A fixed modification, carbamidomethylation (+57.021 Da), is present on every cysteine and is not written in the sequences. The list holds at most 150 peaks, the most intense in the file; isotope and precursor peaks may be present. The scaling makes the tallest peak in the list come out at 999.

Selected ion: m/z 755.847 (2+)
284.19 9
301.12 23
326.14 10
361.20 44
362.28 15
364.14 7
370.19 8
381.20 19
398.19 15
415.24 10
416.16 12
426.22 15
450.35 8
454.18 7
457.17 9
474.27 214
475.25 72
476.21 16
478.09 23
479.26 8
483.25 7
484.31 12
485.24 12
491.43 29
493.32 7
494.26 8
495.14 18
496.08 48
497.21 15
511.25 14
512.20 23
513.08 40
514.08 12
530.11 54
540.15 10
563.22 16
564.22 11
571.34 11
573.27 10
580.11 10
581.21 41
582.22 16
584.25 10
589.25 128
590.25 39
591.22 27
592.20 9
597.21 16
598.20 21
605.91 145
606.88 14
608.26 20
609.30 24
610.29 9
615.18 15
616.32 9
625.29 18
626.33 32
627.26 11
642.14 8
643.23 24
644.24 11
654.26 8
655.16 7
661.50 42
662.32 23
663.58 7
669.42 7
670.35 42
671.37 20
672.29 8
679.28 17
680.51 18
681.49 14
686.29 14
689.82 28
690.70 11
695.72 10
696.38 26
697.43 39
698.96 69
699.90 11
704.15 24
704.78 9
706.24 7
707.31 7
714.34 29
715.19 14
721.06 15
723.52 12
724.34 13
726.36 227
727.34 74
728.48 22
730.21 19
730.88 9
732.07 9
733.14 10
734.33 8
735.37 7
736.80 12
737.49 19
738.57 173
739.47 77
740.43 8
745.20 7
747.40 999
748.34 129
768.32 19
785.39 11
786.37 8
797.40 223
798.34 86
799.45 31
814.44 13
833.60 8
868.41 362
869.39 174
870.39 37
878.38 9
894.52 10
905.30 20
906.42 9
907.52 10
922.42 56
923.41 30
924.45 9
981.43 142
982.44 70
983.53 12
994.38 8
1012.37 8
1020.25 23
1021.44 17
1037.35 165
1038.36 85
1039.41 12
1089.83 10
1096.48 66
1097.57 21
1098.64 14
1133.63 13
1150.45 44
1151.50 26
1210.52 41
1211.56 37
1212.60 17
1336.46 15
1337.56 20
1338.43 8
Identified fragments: 868.41 -> y8, 726.36 -> y6, 797.40 -> y7, 474.27 -> y4, 869.39 -> y8 13C, 1037.35 -> b10, 605.91 -> y11++, 981.43 -> y9, 589.25 -> y5, 798.34 -> y7 13C, 1038.36 -> b10 13C, 727.34 -> y6 13C, 475.25 -> y4 13C, 982.44 -> y9 13C, 698.96 -> y13++, 1096.48 -> y10, 922.42 -> b9, 530.11 -> b5, 361.20 -> y3, 1150.45 -> b11, 670.35 -> y12++, 1210.52 -> y11, 513.08 -> b5-NH3, 590.25 -> y5 13C, 1211.56 -> y11 13C, 626.33 -> b6-NH3, 923.41 -> b9 13C, 491.43 -> y9++, 714.34 -> b7, 696.38 -> b7-H2O, 1151.50 -> b11 13C, 643.23 -> b6, 512.20 -> b5-H2O, 301.12 -> b3, 1097.57 -> y10 13C, 362.28 -> y3 13C, 715.19 -> b7 13C, 514.08 -> b5-NH3 13C, 644.24 -> b6 13C, 627.26 -> b6-NH3 13C
Rank 1: NGENDIAAHDIGER (0.99)
Modifications: none | Theoretical neutral mass: 1509.6808 Da | Intensity explained: 51% | Backbone bonds with an ion: 11 of 13 | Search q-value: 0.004 | Neutral mass: 1509.679 Da | Order not fixed by the main ion series: G12-R14

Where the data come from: Species sampled: Magallana gigas. Conditions of this sample: material: gill mitochondria; extract: phosphoprotein-enriched mitochondrial proteins. Proteolysis: trypsin. The spectra were recorded with CID fragmentation. MS2 resolution: low (0.5 m/z tolerance).